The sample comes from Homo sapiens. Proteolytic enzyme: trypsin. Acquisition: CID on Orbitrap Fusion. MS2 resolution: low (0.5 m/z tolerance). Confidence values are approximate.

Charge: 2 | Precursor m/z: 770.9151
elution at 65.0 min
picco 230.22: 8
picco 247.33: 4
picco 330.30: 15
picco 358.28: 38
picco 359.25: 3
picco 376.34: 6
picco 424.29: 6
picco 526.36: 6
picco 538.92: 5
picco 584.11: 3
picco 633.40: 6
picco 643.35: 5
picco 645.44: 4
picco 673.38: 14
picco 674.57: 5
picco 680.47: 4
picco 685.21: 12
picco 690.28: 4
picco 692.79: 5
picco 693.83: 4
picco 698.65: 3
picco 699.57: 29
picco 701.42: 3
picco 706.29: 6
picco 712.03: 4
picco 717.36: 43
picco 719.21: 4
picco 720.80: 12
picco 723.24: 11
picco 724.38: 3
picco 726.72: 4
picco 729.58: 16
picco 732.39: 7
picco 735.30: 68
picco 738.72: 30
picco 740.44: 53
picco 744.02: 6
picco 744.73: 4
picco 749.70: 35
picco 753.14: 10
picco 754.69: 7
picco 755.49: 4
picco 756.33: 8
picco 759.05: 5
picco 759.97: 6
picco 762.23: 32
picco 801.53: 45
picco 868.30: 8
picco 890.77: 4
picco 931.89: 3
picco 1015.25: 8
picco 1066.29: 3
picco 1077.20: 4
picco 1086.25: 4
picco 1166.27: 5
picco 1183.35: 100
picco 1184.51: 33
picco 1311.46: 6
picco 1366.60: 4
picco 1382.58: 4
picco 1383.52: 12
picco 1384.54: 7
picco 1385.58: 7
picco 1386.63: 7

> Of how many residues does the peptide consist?
11 residues.

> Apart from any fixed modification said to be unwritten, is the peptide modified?
Yes, it carries a TMT 6/10/11-plex tag on the N-terminus.

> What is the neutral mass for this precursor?
Take the m/z, subtract 1.00728, multiply what remains by 2, and you get 1539.816 Da.

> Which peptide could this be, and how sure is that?
(tmt)-QPAFQPPAWNR - very high

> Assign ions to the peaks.
- a1, 330.30
- b1, 358.28
- b1 iso1, 359.25
- b3, 526.36
- y5, 643.35
- a4, 645.44
- b4, 673.38
- b4 iso1, 674.57
- y6-NH3, 723.24
- y6-NH3 iso1, 724.38
- y6, 740.44
- p-H2O²⁺, 762.23
- b5, 801.53
- y7, 868.30
- y10, 1183.35
- y10 iso1, 1184.51
- b10, 1366.60

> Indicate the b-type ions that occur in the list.
b1, b3, b4, b5 and b10.

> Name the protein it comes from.
Bridge-like lipid transfer protein family member 3A (BLTP3A, Q6BDS2), residues 450 to 460.

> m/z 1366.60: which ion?
Ion: b10. m/z: 1366.60. Corresponds to the first 10 residues (QPAFQPPAWN), charge 1+.

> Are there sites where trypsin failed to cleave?
Zero missed sites.